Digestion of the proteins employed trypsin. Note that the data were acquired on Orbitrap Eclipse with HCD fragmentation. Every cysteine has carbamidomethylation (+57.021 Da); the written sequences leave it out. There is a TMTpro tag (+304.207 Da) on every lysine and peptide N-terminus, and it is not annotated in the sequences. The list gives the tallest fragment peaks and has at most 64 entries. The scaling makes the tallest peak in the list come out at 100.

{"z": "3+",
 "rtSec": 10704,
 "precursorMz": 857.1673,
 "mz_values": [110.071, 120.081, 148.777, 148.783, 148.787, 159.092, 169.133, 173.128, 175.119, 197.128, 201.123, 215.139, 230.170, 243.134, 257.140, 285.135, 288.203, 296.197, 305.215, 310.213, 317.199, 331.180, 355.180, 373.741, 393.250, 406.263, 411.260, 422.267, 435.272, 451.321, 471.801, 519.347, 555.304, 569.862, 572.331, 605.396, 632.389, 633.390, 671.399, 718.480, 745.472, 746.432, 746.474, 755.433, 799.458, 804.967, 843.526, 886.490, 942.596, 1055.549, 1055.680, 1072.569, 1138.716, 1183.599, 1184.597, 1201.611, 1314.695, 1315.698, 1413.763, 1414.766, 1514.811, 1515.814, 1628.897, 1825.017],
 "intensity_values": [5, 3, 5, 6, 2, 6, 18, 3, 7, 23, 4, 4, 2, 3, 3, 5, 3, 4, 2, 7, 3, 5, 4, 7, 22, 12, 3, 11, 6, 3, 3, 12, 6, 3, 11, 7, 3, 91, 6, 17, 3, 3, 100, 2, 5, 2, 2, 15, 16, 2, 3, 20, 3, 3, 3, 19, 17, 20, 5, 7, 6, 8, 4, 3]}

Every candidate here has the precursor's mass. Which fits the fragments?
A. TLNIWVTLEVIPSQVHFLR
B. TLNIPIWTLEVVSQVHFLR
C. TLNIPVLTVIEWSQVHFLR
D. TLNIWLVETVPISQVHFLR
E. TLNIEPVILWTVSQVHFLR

C: TLNIPVLTVIEWSQVHFLR.

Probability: 0.99
Annotated peaks: b4 (746.47) | b3 (633.39) | internal PV (197.13) | y10 isotope (1315.70) | y8 (1072.57) | y9 (1201.61) | internal PV-CO (169.13) | a4 (718.48) | y10 (1314.70) | b6 (942.60) | y7 (886.49) | b2 (519.35) | b1 (406.26) | y4 (572.33) | y12 isotope (1515.81) | y1 (175.12) | y11 isotope (1414.77) | internal IPV (310.21) | a3 (605.40) | y12 (1514.81) | y3 (435.27) | y4-NH3 (555.30) | y5 (671.40) | immonium W (159.09) | y11 (1413.76) | immonium H (110.07) | y6 (799.46) | internal HF (285.14) | internal LT (215.14) | internal TV (201.12) | internal PVLT (411.26) | b8-H2O (1138.72) | immonium F (120.08) | y9-H2O isotope (1184.60) | internal TV-CO (173.13) | internal IE (243.13) | y9-H2O (1183.60) | y2 (288.20) | b7 (1055.68) | internal HF-CO (257.14) | intact tag (305.22) | y8-NH3 (1055.55) | b5 (843.53)